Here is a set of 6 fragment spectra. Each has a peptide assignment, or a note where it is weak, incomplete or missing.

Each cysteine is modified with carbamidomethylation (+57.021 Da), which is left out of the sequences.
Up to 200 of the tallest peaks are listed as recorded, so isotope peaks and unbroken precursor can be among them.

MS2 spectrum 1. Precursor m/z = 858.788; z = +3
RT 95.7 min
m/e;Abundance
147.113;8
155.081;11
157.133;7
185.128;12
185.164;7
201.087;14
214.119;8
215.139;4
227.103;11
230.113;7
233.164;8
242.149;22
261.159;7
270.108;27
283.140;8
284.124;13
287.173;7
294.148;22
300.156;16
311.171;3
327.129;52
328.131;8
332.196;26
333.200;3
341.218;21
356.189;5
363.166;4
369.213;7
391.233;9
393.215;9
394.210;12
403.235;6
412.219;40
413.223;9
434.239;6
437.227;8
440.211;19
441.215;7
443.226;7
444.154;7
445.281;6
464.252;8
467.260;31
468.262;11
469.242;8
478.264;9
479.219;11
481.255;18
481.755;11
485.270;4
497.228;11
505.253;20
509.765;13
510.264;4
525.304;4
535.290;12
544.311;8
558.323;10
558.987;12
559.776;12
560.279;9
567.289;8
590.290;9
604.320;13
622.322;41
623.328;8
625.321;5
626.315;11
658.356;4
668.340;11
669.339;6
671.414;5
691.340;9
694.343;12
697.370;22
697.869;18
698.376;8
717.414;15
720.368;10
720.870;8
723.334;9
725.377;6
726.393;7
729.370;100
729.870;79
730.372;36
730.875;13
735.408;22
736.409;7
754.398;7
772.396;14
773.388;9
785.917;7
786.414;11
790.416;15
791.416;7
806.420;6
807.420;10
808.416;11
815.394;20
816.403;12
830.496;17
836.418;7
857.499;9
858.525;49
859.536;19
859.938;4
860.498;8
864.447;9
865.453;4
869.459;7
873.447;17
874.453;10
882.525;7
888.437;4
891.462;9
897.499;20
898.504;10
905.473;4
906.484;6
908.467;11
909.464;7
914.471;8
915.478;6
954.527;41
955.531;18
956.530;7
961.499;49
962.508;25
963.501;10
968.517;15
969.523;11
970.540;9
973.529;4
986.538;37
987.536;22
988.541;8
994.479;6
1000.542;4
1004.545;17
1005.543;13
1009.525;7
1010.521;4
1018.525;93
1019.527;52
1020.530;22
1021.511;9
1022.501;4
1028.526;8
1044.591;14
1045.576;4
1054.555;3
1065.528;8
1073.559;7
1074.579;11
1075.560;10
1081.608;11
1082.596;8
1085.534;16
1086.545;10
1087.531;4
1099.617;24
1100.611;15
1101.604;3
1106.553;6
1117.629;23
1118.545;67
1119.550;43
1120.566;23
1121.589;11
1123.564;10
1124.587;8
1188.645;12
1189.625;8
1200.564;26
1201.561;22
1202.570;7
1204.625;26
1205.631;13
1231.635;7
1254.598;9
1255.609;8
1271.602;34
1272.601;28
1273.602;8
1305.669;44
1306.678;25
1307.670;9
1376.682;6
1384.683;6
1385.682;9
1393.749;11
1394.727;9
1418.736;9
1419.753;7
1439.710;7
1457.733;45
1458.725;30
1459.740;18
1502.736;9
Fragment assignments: 147.113 = y1, 294.148 = y2, 393.215 = y3, 464.252 = y4, 535.290 = y5, 622.322 = y6, 735.408 = y7, 864.447 = y8, 961.499 = y9, 481.255 = y9^2+, 1018.525 = y10, 509.765 = y10^2+, 1188.645 = y12, 1457.733 = y15, 729.370 = y15^2+, 785.917 = y16^2+, 363.166 = b4, 590.290 = b6, 691.340 = b7, 790.416 = b8, 891.462 = b9, 1004.545 = b10, 1117.629 = b11, 558.323 = y6-64, 604.320 = y6-18, 897.499 = y9-64, 954.527 = y10-64, 1439.710 = y15-18, 697.370 = y15-64^2+, 720.368 = y15-18^2+, 772.396 = b8-18, 773.388 = b8-17, 873.447 = b9-18, 986.538 = b10-18, 1099.617 = b11-18, 214.119 = internal GGV, 230.113 = internal SAA, 242.149 = internal AAV, 270.108 = internal PGD, 284.124 = internal GPE, 327.129 = internal PGDG, 440.211 = internal PGDGI, 328.131 = internal PGDG 13C, 441.215 = internal PGDGI 13C, 481.755 = y9^2+ 13C, 510.264 = y10^2+ 13C, 623.328 = y6 13C, 697.869 = y15-64^2+ 13C, 698.376 = y15-64^2+ 13C2, 720.870 = y15-18^2+ 13C, 729.870 = y15^2+ 13C, 730.372 = y15^2+ 13C2, 730.875 = y15^2+ 13C3, 736.409 = y7 13C, 786.414 = y16^2+ 13C, 791.416 = b8 13C, 865.453 = y8 13C, 874.453 = b9-18 13C, 898.504 = y9-64 13C, 955.531 = y10-64 13C, 956.530 = y10-64 13C2, 962.508 = y9 13C, 987.536 = b10-18 13C, 988.541 = b10-18 13C2, 1005.543 = b10 13C, 1019.527 = y10 13C, 1020.530 = y10 13C2, 1100.611 = b11-18 13C, 1458.725 = y15 13C, 1459.740 = y15 13C2
Interpretation: FTGGVQTVTLIPGDGIGPEISAAVM(ox)K (0.99)
Formula: C114H188N28O37S
Bonds covered: 18 of 25
Protein: Isocitrate dehydrogenase [NAD] subunit alpha, mitochondrial (IDH3A, P50213)
Position in protein: 27-52
Neutral mass: 2573.342 Da
Order not shown by the fragments: F1-G4, V5-Q6, P12-D14, G15-I16

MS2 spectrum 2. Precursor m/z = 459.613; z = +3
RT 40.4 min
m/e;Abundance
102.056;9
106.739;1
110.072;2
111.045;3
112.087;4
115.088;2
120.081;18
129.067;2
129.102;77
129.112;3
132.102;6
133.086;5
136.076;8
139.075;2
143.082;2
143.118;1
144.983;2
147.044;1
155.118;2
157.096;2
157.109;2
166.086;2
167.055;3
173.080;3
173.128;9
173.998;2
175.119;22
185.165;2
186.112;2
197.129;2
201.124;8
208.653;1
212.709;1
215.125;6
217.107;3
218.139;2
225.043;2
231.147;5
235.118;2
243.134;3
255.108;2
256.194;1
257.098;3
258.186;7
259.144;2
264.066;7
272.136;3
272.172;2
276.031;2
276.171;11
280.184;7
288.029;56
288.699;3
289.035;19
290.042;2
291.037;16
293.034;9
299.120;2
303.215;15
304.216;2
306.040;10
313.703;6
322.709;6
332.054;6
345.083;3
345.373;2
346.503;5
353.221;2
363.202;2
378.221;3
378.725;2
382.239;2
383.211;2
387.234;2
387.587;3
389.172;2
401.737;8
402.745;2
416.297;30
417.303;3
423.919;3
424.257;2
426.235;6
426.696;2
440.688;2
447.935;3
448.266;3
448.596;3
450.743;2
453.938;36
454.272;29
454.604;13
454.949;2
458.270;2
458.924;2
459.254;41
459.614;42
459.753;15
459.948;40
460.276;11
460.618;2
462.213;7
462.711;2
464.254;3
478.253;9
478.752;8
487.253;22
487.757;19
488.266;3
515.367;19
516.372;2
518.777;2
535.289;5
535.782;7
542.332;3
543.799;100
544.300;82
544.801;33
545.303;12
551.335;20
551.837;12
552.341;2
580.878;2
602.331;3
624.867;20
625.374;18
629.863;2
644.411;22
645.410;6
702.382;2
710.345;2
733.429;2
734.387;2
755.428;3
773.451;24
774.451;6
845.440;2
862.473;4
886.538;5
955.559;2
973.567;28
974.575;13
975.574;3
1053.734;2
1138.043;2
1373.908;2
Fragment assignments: 175.119 = y1, 303.215 = y2, 416.297 = y3, 208.653 = y3^2+, 515.367 = y4, 258.186 = y4^2+, 644.411 = y5, 322.709 = y5^2+, 773.451 = y6, 387.234 = y6^2+, 886.538 = y7, 973.567 = y8, 551.335 = y9^2+, 624.867 = y10^2+, 276.171 = b2, 733.429 = b6, 862.473 = b7, 157.109 = y1-18, 313.703 = y5-18^2+, 378.221 = y6-18^2+, 955.559 = y8-18, 542.332 = y9-18^2+, 259.144 = b2-17, 845.440 = b7-17, 453.938 = parent-17^3+, 459.614 = parent^3+, 363.202 = internal FKS, 102.056 = imm(E), 112.087 = imm(R-17), 120.081 = imm(F), 129.112 = imm(R), 304.216 = y2 13C, 378.725 = y6-18^2+ 13C, 417.303 = y3 13C, 454.272 = parent-17^3+ 13C, 454.604 = parent-17^3+ 13C2, 459.948 = parent^3+ 13C, 516.372 = y4 13C, 551.837 = y9^2+ 13C, 552.341 = y9^2+ 13C2, 625.374 = y10^2+ 13C, 645.410 = y5 13C, 774.451 = y6 13C, 974.575 = y8 13C, 975.574 = y8 13C2
Interpretation: KFKSIEEVIKR (0.99)
Formula: C63H109N17O17
Bonds covered: 10 of 10
Protein: Retinaldehyde dehydrogenase 3 (ALDH1A3, P47895)
Position in protein: 421-431
Neutral mass: 1375.817 Da
Order not shown by the fragments: none

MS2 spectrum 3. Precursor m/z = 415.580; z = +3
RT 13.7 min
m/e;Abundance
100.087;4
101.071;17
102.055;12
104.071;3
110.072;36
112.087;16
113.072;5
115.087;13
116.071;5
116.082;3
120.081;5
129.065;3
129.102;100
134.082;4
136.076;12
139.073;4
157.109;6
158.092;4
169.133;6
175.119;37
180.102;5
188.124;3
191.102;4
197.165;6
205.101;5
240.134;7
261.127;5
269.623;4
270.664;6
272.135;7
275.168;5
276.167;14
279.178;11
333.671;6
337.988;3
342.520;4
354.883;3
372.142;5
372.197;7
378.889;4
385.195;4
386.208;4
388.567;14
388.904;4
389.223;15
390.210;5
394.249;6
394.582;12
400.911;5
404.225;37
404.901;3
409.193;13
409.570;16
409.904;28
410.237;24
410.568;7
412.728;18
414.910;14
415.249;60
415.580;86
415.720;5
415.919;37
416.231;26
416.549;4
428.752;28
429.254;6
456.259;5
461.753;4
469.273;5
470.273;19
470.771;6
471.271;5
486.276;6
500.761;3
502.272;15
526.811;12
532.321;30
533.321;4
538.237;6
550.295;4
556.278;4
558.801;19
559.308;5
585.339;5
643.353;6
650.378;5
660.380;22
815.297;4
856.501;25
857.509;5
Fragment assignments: 175.119 = y1, 276.167 = y2, 404.225 = y3, 532.321 = y4, 660.380 = y5, 856.501 = y7, 428.752 = y7^2+, 502.272 = y8^2+, 389.223 = b3, 486.276 = b4, 585.339 = b5, 157.109 = y1-18, 158.092 = y1-17, 643.353 = y5-17, 470.273 = y8-64^2+, 550.295 = y9-17^2+, 372.197 = b3-17, 409.570 = parent-18^3+, 409.904 = parent-17^3+, 101.071 = imm(Q), 112.087 = imm(R-17), 410.237 = parent-17^3+ 13C, 410.568 = parent-17^3+ 13C2, 429.254 = y7^2+ 13C, 470.771 = y8-64^2+ 13C, 471.271 = y8-64^2+ 13C2, 533.321 = y4 13C, 857.509 = y7 13C
Interpretation: KIM(ox)PVQKQTR (0.90)
Formula: C53H97N17O15S
Bonds covered: 8 of 9
Protein: Small ribosomal subunit protein uS5 (RPS2, P15880)
Position in protein: 108-117
Neutral mass: 1243.718 Da
Order not shown by the fragments: K1-I2

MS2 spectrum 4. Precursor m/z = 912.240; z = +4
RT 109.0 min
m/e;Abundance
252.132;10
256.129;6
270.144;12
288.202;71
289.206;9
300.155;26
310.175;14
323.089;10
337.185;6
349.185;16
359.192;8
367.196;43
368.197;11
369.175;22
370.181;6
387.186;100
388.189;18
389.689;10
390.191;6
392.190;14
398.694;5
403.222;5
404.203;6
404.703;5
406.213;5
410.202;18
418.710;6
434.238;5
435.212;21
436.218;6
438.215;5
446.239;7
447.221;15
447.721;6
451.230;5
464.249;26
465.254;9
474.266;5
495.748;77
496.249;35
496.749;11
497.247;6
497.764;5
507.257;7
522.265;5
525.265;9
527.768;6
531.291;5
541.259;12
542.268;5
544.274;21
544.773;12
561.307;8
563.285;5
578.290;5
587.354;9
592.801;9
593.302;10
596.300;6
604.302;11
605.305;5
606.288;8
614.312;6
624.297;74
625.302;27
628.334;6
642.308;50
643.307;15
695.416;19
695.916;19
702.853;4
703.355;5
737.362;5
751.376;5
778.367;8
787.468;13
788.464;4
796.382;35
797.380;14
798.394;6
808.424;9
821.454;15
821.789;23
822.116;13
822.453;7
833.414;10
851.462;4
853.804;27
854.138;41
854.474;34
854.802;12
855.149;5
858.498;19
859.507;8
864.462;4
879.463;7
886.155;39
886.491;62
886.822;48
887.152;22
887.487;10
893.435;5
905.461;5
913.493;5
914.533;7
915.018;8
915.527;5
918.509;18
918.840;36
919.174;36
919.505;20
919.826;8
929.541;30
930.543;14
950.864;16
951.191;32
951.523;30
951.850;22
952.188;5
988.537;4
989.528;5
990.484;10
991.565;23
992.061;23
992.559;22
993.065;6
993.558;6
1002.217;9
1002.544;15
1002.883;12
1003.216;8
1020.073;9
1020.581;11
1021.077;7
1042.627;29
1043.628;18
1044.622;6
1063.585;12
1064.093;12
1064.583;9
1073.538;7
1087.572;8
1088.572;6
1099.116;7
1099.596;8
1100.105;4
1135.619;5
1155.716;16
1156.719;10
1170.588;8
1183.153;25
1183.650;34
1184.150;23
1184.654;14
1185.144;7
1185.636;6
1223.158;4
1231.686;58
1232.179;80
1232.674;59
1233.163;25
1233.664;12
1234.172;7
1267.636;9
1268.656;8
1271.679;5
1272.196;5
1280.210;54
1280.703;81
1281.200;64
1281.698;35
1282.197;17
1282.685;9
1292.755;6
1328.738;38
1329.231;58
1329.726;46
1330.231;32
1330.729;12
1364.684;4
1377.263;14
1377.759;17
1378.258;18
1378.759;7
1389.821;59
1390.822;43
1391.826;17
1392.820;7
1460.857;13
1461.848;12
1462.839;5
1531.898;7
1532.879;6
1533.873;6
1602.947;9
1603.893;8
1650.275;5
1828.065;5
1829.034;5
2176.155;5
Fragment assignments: 1183.153 = y22^2+, 1231.686 = y23^2+, 821.454 = y23^3+, 1280.210 = y24^2+, 853.804 = y24^3+, 1328.738 = y25^2+, 886.155 = y25^3+, 1377.263 = y26^2+, 918.509 = y26^3+, 950.864 = y27^3+, 369.175 = b4, 525.265 = y6-17, 270.144 = a3, 370.181 = b4 13C, 821.789 = y23^3+ 13C, 822.116 = y23^3+ 13C2, 822.453 = y23^3+ 13C3, 854.138 = y24^3+ 13C, 854.474 = y24^3+ 13C2, 854.802 = y24^3+ 13C3, 886.491 = y25^3+ 13C, 886.822 = y25^3+ 13C2, 887.152 = y25^3+ 13C3, 918.840 = y26^3+ 13C, 919.174 = y26^3+ 13C2, 919.505 = y26^3+ 13C3, 951.191 = y27^3+ 13C, 951.523 = y27^3+ 13C2, 951.850 = y27^3+ 13C3, 1183.650 = y22^2+ 13C, 1184.150 = y22^2+ 13C2, 1184.654 = y22^2+ 13C3, 1232.179 = y23^2+ 13C, 1232.674 = y23^2+ 13C2, 1280.703 = y24^2+ 13C, 1281.200 = y24^2+ 13C2, 1281.698 = y24^2+ 13C3, 1329.231 = y25^2+ 13C, 1329.726 = y25^2+ 13C2, 1330.231 = y25^2+ 13C3, 1377.759 = y26^2+ 13C, 1378.258 = y26^2+ 13C2, 1378.759 = y26^2+ 13C3
Interpretation: EAPADGSPAPPPPPPPQFVRSRKSVLKSNVQPVGAA (0.60) or other (0.40)
Neutral mass: 3644.931 Da

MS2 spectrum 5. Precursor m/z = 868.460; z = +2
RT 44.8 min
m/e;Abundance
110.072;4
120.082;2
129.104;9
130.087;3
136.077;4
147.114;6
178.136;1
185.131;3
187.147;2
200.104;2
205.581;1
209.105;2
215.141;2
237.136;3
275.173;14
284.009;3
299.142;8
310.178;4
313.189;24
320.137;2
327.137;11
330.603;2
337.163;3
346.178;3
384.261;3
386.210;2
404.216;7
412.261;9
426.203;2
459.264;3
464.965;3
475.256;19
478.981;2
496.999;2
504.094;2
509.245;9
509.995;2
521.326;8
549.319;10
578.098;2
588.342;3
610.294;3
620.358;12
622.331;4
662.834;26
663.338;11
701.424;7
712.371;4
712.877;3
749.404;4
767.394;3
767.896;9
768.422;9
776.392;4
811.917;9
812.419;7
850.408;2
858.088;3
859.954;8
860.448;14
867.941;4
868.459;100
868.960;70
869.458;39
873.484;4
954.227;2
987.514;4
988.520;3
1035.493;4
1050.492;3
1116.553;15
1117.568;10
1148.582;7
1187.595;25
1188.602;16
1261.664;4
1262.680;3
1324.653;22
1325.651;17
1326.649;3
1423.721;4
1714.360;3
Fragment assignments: 147.114 = y1, 275.173 = y3, 404.216 = y4, 475.256 = y5, 588.342 = y6, 701.424 = y7, 873.484 = y9, 987.514 = y10, 1116.553 = y11, 1187.595 = y12, 1324.653 = y13, 662.834 = y13^2+, 1423.721 = y14, 712.371 = y14^2+, 776.392 = y15^2+, 811.917 = y16^2+, 185.131 = b2, 313.189 = b3, 412.261 = b4, 549.319 = b5, 620.358 = b6, 749.404 = b7, 1035.493 = b10, 1148.582 = b11, 1261.664 = b12, 129.104 = y1-18, 130.087 = y1-17, 386.210 = y4-18, 767.394 = y15-18^2+, 767.896 = y15-17^2+, 509.245 = b10-18^2+, 622.331 = b12-18^2+, 384.261 = a4, 521.326 = a5, 859.954 = parent-17^2+, 868.459 = parent^2+, 200.104 = internal AQ, 209.105 = internal HA, 237.136 = internal VH, 110.072 = imm(H), 663.338 = y13^2+ 13C, 712.877 = y14^2+ 13C, 812.419 = y16^2+ 13C, 868.960 = parent^2+ 13C, 869.458 = parent^2+ 13C2, 988.520 = y10 13C, 1188.602 = y12 13C, 1325.651 = y13 13C, 1326.649 = y13 13C2
Interpretation: IAQVHAENGDLIAEGAK (0.99)
Formula: C74H122N22O26
Bonds covered: 14 of 16
Protein: Dihydropyrimidinase (DPYS, Q14117)
Position in protein: 188-204
Neutral mass: 1734.905 Da
Order not shown by the fragments: G9-D10, G15-A16

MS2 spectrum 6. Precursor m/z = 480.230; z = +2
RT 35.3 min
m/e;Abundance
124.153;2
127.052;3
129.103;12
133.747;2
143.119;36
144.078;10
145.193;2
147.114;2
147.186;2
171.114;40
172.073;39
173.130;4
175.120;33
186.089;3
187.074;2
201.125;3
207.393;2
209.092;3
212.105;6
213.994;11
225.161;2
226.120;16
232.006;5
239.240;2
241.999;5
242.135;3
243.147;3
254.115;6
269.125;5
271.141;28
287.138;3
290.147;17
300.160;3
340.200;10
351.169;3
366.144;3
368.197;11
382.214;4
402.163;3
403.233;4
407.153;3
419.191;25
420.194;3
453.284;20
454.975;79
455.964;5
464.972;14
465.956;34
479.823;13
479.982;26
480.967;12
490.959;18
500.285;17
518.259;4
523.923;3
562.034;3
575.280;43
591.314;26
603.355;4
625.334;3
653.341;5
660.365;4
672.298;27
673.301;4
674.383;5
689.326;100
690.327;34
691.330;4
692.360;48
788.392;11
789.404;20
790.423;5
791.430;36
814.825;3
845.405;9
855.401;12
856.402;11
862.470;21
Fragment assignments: 175.120 = y1, 290.147 = y2, 419.191 = y3, 518.259 = y4, 575.280 = y5, 689.326 = y6, 788.392 = y7, 172.073 = b2, 271.141 = b3, 402.163 = y3-17, 672.298 = y6-17, 254.115 = b3-17, 144.078 = a2, 243.147 = a3, 420.194 = y3 13C, 673.301 = y6-17 13C, 690.327 = y6 13C, 691.330 = y6 13C2
Interpretation: NGVNGVEDR (0.90)
Formula: C37H62N14O16
Bonds covered: 7 of 8
Protein: Dihydropyrimidinase (DPYS, Q14117)
Position in protein: 347-355
Neutral mass: 958.445 Da
Order not shown by the fragments: N1-G2

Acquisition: Sample organism: Homo sapiens. MS2 fragmentation method: HCD.